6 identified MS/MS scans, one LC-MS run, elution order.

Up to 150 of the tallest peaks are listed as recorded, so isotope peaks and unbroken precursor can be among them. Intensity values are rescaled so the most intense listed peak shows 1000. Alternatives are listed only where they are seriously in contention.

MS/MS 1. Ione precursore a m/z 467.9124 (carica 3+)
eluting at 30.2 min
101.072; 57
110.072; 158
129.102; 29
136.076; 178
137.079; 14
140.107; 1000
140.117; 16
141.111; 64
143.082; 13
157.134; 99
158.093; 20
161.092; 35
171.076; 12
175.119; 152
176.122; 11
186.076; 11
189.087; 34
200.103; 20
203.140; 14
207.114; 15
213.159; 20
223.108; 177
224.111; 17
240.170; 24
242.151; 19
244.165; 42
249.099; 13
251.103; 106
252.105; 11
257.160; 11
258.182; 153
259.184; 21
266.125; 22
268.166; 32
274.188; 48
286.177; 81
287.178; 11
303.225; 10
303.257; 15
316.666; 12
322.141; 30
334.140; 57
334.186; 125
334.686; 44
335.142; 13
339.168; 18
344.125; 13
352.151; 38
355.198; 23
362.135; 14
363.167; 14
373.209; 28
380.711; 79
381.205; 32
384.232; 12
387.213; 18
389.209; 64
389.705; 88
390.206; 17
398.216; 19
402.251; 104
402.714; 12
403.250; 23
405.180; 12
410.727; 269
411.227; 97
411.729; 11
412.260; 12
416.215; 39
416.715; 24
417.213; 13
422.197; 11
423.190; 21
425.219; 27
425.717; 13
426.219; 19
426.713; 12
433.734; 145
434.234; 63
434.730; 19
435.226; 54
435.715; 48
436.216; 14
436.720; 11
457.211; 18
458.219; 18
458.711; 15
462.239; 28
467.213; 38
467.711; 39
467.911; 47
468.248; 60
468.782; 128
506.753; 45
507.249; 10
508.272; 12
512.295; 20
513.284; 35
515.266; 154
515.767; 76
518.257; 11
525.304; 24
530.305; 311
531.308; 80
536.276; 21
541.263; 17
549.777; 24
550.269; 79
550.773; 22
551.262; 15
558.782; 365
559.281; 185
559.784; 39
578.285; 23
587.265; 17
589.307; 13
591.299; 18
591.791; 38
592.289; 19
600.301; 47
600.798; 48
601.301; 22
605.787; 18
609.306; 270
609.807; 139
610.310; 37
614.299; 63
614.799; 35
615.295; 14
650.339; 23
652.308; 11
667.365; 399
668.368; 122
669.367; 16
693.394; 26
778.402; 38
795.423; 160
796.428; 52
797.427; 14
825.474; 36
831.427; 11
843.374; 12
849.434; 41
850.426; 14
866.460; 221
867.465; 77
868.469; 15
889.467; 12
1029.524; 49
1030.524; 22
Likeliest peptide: K[Propionyl]TSYAQHQQVR (0.85); alternatively something else (0.15)
Chemical formula: C60H96N20O19
Monoisotopic mass: 1400.7161 Da
Matched intensity: 66%
Taxon: Homo sapiens
Peak labels:
101.072  immonium Q
110.072  immonium H
136.076  immonium Y
137.079  immonium Y M+1
157.134  a_1
158.093  y_1-NH3
161.092  internal-TS-CO
171.076  internal-TS-H2O
175.119  y_1
176.122  y_1 M+1
189.087  internal-TS
200.103  internal-AQ
223.108  internal-SY-CO
224.111  internal-SY-CO M+1
251.103  internal-SY
252.105  internal-SY M+1
257.160  y_2-NH3
258.182  a_2
259.184  a_2 M+1
266.125  internal-QH
268.166  b_2-H2O
274.188  y_2
286.177  b_2
287.178  b_2 M+1
322.141  internal-SYA
334.140  internal-TSY-H2O
334.186  y_5²⁺
334.686  y_5²⁺ M+1
335.142  internal-TSY-H2O M+1
352.151  internal-TSY
355.198  b_3-H2O
363.167  internal-YAQ
373.209  b_3
389.705  y_6-NH3²⁺
390.206  y_6-NH3²⁺ M+1
398.216  y_6²⁺
402.251  y_3
423.190  internal-TSYA
425.219  y_7-NH3²⁺
425.717  y_7-NH3²⁺ M+1
433.734  y_7²⁺
434.234  y_7²⁺ M+1
462.239  prec-NH3³⁺
467.911  prec³⁺
468.248  prec³⁺ M+1
506.753  y_8-NH3²⁺
512.295  y_4-H2O
513.284  y_4-NH3
515.266  y_8²⁺
515.767  y_8²⁺ M+1
518.257  b_4-H2O
530.305  y_4
531.308  y_4 M+1
536.276  b_4
549.777  y_9-H2O²⁺
550.269  y_9-NH3²⁺
550.773  y_9-NH3²⁺ M+1
558.782  y_9²⁺
559.281  y_9²⁺ M+1
559.784  y_9²⁺ M+2
600.301  y_10-H2O²⁺
600.798  y_10-NH3²⁺
601.301  y_10-NH3²⁺ M+1
609.306  y_10²⁺
609.807  y_10²⁺ M+1
610.310  y_10²⁺ M+2
650.339  y_5-NH3
667.365  y_5
668.368  y_5 M+1
669.367  y_5 M+2
778.402  y_6-NH3
795.423  y_6
796.428  y_6 M+1
797.427  y_6 M+2
849.434  y_7-NH3
866.460  y_7
867.465  y_7 M+1
868.469  y_7 M+2
1029.524  y_8
1030.524  y_8 M+1

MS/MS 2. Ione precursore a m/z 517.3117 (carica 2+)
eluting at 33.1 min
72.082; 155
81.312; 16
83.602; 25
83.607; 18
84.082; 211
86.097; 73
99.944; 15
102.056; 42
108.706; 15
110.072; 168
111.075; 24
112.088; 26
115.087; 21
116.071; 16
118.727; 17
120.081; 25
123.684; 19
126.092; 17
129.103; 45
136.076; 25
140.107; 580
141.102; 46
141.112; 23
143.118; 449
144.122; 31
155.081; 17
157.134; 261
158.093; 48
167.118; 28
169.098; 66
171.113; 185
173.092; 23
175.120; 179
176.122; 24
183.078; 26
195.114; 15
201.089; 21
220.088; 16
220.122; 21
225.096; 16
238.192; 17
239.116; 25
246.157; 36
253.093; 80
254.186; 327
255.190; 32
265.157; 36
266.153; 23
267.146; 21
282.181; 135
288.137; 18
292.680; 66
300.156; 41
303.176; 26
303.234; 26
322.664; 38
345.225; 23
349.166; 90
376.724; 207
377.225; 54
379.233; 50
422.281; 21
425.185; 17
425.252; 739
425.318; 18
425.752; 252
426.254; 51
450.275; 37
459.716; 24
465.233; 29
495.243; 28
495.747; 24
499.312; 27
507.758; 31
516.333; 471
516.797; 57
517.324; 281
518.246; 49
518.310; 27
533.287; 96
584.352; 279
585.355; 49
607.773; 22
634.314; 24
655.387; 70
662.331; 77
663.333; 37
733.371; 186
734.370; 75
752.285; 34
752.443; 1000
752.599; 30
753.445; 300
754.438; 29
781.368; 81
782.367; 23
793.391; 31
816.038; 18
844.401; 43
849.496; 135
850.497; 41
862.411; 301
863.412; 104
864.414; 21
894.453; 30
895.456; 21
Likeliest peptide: K[Propionyl]PPAPK[Propionyl]QR (0.90)
Chemical formula: C47H80N14O12
Monoisotopic mass: 1032.6080 Da
Matched intensity: 47%
Taxon: Homo sapiens
Peak labels:
112.088  immonium R-NH3
141.102  internal-PA-CO
157.134  a_1
158.093  y_1-NH3
167.118  internal-PP-CO
169.098  internal-PA
175.120  y_1
176.122  y_1 M+1
195.114  internal-PP
254.186  a_2
255.190  a_2 M+1
265.157  b_2-NH3
282.181  b_2
292.680  y_4²⁺
303.176  y_2
376.724  y_6²⁺
377.225  y_6²⁺ M+1
379.233  b_3
425.252  y_7²⁺
425.752  y_7²⁺ M+1
426.254  y_7²⁺ M+2
450.275  b_4
584.352  y_4
585.355  y_4 M+1
655.387  y_5
752.443  y_6
753.445  y_6 M+1
849.496  y_7
850.497  y_7 M+1

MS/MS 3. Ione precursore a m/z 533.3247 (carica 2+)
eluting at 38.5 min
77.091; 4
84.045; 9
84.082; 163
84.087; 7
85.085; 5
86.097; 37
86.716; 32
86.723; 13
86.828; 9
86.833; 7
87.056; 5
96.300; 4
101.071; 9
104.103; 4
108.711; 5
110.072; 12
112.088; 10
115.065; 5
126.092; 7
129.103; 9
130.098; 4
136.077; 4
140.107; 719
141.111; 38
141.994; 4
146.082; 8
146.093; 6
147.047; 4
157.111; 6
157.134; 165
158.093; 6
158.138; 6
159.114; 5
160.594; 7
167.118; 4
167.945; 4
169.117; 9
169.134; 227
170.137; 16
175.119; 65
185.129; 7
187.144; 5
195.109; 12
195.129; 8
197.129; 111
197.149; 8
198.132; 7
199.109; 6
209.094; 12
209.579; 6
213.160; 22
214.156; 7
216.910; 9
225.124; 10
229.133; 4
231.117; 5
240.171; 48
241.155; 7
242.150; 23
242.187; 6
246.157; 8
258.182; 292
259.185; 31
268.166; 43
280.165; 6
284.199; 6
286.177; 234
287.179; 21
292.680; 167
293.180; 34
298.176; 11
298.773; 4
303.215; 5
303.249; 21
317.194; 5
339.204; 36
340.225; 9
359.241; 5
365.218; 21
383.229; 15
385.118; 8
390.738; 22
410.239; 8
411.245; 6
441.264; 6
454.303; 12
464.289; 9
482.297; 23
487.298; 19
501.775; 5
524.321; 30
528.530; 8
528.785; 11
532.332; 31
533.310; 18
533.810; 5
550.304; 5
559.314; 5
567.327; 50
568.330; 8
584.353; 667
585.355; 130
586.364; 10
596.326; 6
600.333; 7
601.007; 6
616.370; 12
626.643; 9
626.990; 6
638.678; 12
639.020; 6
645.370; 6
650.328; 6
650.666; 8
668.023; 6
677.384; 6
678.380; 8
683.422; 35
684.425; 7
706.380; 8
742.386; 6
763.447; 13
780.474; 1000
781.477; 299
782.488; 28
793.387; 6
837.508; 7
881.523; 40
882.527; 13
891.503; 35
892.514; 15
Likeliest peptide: K[Propionyl]TPVPGK[Propionyl]AR (0.85); alternatively something else (0.15)
Chemical formula: C48H84N14O13
Monoisotopic mass: 1064.6342 Da
Matched intensity: 70%
Peak labels:
112.088  immonium R-NH3
157.111  y_1-H2O
157.134  a_1
158.093  y_1-NH3
158.138  a_1 M+1
169.134  internal-PV-CO
170.137  internal-PV-CO M+1
175.119  y_1
197.129  internal-PV
198.132  internal-PV M+1
199.109  internal-TP
214.156  internal-GK[Propionyl]-CO
229.133  y_2-NH3
242.150  internal-GK[Propionyl]
246.157  y_2
258.182  a_2
259.185  a_2 M+1
268.166  b_2-H2O
280.165  internal-TPV-H2O
286.177  b_2
287.179  b_2 M+1
292.680  y_5²⁺
293.180  y_5²⁺ M+1
298.176  internal-TPV
339.204  internal-PGK[Propionyl]
365.218  b_3-H2O
383.229  b_3
390.738  y_7²⁺
410.239  internal-PGK[Propionyl]A
441.264  y_8²⁺
454.303  a_4
464.289  b_4-H2O
482.297  b_4
487.298  y_4
524.321  prec-H2O²⁺
567.327  y_5-NH3
568.330  y_5-NH3 M+1
584.353  y_5
585.355  y_5 M+1
586.364  y_5 M+2
683.422  y_6
684.425  y_6 M+1
763.447  y_7-NH3
780.474  y_7
781.477  y_7 M+1
881.523  y_8
882.527  y_8 M+1

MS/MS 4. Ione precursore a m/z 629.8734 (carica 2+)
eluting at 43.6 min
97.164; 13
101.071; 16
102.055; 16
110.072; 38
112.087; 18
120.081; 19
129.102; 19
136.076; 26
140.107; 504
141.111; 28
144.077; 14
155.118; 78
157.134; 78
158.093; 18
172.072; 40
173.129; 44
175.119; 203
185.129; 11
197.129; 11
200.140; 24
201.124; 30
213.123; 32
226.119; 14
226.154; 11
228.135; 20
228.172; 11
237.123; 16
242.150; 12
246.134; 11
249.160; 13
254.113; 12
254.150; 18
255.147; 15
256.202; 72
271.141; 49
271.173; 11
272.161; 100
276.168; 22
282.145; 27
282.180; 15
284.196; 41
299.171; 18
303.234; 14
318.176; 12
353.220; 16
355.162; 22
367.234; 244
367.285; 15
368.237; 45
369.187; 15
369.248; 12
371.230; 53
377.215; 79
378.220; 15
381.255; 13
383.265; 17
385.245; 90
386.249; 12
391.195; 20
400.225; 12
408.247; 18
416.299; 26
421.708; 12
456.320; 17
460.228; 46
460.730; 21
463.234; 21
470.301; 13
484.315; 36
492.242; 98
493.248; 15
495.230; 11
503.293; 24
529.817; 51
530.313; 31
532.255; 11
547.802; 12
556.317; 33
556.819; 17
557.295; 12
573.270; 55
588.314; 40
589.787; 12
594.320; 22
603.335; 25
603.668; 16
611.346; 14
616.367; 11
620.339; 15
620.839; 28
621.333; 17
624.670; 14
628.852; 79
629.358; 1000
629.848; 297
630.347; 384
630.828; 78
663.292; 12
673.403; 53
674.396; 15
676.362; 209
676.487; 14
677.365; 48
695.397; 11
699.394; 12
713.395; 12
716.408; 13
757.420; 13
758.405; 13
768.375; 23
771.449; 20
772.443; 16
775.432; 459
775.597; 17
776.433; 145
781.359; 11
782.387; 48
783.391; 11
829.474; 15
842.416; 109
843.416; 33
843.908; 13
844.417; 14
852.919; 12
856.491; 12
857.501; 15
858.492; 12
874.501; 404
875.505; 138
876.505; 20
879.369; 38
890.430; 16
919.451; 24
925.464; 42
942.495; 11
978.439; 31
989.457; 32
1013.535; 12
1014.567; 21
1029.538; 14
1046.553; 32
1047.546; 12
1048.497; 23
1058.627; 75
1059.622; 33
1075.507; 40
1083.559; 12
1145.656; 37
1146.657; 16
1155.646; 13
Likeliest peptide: LSK[Propionyl]VVK[Propionyl]DTTR (0.90)
Chemical formula: C55H99N15O18
Monoisotopic mass: 1257.7293 Da
Matched intensity: 39%
Taxon: Homo sapiens
Peak labels:
112.087  immonium R-NH3
158.093  y_1-NH3
173.129  a_2
175.119  y_1
201.124  b_2
254.150  internal-SK[Propionyl]-H2O
256.202  internal-K[Propionyl]V-CO
272.161  internal-SK[Propionyl]
276.168  y_2
284.196  internal-K[Propionyl]V
353.220  internal-SK[Propionyl]V-H2O
367.234  b_3-H2O
368.237  b_3-H2O M+1
371.230  internal-SK[Propionyl]V
377.215  y_3
378.220  y_3 M+1
383.265  internal-K[Propionyl]VV
385.245  b_3
386.249  b_3 M+1
456.320  a_4
470.301  internal-SK[Propionyl]VV
484.315  b_4
492.242  y_4
493.248  y_4 M+1
529.817  y_8²⁺
676.362  y_5
677.365  y_5 M+1
757.420  y_6-H2O
758.405  y_6-NH3
775.432  y_6
776.433  y_6 M+1
856.491  y_7-H2O
874.501  y_7
875.505  y_7 M+1
876.505  y_7 M+2
1058.627  y_8
1059.622  y_8 M+1
1145.656  y_9
1146.657  y_9 M+1

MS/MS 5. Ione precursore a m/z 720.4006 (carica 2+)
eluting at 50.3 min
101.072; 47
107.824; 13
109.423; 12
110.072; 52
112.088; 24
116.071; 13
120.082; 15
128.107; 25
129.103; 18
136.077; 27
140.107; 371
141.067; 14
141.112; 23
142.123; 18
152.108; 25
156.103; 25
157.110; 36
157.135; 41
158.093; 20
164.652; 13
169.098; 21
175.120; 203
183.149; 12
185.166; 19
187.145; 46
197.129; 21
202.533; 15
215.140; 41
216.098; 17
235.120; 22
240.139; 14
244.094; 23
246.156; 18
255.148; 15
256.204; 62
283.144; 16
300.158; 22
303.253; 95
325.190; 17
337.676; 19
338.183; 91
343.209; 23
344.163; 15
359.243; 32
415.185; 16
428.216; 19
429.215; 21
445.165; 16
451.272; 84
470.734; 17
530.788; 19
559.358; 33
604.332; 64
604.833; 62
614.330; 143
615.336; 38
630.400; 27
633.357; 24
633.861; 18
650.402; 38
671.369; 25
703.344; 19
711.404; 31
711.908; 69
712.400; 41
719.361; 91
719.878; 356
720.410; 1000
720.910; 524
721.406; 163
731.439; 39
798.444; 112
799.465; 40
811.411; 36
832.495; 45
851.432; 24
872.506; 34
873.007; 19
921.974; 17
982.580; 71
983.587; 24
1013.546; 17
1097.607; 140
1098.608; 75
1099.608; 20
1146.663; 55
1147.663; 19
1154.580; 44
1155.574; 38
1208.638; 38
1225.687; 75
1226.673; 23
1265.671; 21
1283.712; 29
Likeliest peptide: LTQDK[Propionyl]K[Propionyl]YLYR (0.90)
Chemical formula: C67H106N16O19
Monoisotopic mass: 1438.7820 Da
Matched intensity: 29%
Taxon: Homo sapiens
Peak labels:
101.072  immonium Q
112.088  immonium R-NH3
136.077  immonium Y
157.110  y_1-H2O
158.093  y_1-NH3
175.120  y_1
187.145  a_2
197.129  b_2-H2O
215.140  b_2
325.190  b_3-H2O
338.183  y_2
428.216  internal-QDK[Propionyl]
451.272  y_3
604.332  y_8-H2O²⁺
604.833  y_8-H2O²⁺ M+1
614.330  y_4
615.336  y_4 M+1
633.357  b_9²⁺
633.861  b_9²⁺ M+1
711.404  prec-H2O²⁺
798.444  y_5
982.580  y_6
983.587  y_6 M+1
1097.607  y_7
1098.608  y_7 M+1
1099.608  y_7 M+2
1208.638  y_8-NH3
1225.687  y_8
1265.671  b_9

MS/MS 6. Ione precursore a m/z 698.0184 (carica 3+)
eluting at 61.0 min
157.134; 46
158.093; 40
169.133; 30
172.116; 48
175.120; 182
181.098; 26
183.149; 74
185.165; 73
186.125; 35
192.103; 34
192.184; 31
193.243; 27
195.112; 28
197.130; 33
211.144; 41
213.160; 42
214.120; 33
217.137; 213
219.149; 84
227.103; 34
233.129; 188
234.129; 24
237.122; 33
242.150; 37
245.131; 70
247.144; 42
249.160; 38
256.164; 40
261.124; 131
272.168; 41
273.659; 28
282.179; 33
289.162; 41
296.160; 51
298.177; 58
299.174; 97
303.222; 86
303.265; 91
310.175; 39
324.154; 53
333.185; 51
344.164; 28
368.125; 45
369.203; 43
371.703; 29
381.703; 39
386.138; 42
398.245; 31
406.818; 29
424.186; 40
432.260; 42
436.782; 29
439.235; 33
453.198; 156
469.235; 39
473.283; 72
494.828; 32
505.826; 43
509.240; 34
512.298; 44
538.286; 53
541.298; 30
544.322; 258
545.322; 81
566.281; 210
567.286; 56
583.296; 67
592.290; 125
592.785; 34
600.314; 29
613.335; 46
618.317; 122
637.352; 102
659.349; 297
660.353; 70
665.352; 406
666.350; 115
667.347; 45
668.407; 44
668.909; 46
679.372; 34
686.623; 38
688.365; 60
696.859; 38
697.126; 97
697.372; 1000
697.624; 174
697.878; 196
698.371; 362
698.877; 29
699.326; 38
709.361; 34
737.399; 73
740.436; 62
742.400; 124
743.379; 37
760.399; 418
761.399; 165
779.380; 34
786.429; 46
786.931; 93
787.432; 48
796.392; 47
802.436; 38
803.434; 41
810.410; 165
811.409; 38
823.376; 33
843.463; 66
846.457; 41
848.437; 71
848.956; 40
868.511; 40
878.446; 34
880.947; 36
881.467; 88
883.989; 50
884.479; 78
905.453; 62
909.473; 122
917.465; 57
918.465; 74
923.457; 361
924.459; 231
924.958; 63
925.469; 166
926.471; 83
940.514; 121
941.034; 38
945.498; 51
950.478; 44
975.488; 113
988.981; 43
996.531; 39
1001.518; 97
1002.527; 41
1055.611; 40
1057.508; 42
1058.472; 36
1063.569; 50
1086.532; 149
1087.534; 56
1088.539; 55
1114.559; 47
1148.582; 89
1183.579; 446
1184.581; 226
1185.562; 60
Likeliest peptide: MLPPEELVPYYTDAK[Propionyl]NR (0.90)
Chemical formula: C95H146N22O29S
Monoisotopic mass: 2091.0347 Da
Matched intensity: 44%
Taxon: Homo sapiens
Peak labels:
158.093  y_1-NH3
175.120  y_1
217.137  a_2
245.131  b_2
289.162  y_2
324.154  internal-PPE
371.703  y_6-H2O²⁺
424.186  internal-PYY
439.235  b_4
453.198  internal-PPEE
473.283  y_3
544.322  y_4
545.322  y_4 M+1
566.281  internal-PPEEL
567.286  internal-PPEEL M+1
583.296  y_9-H2O²⁺
592.290  y_9²⁺
659.349  y_5
660.353  y_5 M+1
665.352  internal-PPEELV
666.350  internal-PPEELV M+1
667.347  internal-PPEELV M+2
742.400  y_6-H2O
743.379  y_6-NH3
760.399  y_6
761.399  y_6 M+1
810.410  b_7
811.409  b_7 M+1
905.453  y_7-H2O
909.473  b_8
923.457  y_7
924.459  y_7 M+1
925.469  y_7 M+2
926.471  y_7 M+3
950.478  b_16-H2O²⁺
1086.532  y_8
1087.534  y_8 M+1
1088.539  y_8 M+2
1183.579  y_9
1184.581  y_9 M+1

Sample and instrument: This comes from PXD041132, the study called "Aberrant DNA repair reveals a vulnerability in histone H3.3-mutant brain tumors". Source species: Homo sapiens. The sample: strain: U2OS; material: cells (histone gel bands from total extract). The sample was digested using trypsin. Mass spectrometer: Q Exactive HF. Fragmentation method: HCD.